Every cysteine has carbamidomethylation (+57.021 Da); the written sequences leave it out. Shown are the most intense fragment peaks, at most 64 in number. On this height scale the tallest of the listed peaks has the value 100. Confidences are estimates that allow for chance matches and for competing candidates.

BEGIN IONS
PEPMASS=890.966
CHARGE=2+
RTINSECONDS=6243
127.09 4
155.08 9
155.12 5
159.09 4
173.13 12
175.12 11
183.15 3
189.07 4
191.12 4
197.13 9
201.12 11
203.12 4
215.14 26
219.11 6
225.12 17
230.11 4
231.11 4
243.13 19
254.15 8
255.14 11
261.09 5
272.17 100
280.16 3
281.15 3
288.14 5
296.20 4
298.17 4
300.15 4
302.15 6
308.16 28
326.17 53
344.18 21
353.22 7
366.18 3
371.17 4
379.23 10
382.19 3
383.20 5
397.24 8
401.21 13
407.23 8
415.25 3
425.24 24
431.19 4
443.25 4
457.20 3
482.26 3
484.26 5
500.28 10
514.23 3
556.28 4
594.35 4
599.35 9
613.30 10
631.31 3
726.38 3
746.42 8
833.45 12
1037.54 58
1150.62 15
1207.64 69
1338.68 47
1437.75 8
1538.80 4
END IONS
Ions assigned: 173.13 -> internal TV-28, 175.12 -> y1, 189.07 -> internal MG, 201.12 -> internal TV, 203.12 -> internal VM-28, 215.14 -> a2, 225.12 -> b2-18, 231.11 -> internal VM, 243.13 -> b2, 255.14 -> y2-17, 272.17 -> y2, 288.14 -> internal VMG, 302.15 -> internal MGL, 326.17 -> b3-18, 344.18 -> b3, 401.21 -> y3, 415.25 -> a4, 425.24 -> b4-18, 443.25 -> b4, 500.28 -> y4, 556.28 -> b5-18, 599.35 -> y5, 613.30 -> b6-18, 631.31 -> b6, 726.38 -> b7-18, 746.42 -> y6, 833.45 -> y7, 1037.54 -> y9, 1150.62 -> y10, 1207.64 -> y11, 1338.68 -> y12, 1437.75 -> y13, 1538.80 -> y14
Best candidate: ELTVMGLFGSFVVEPR
Assignment confidence: secure
Chemical formula: C82H129N19O23S

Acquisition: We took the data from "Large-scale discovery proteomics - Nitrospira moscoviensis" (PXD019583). The sample material stems from Nitrospira moscoviensis. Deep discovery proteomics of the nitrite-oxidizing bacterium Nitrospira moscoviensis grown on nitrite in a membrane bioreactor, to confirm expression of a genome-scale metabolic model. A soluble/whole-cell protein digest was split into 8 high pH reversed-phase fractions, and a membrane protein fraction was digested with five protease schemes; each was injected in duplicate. Conditions of this sample: run type: fraction series; strain: M-1; genome: NZ_CP011801.1; material: cells; medium: NOB mineral salts medium with nitrite; setting: membrane bioreactor, steady state; extract: soluble protein fraction, high pH reversed-phase fractionated; fraction: high pH fraction 8. The protein sample was treated with trypsin for digestion. The mass spectrometer was Q Exactive.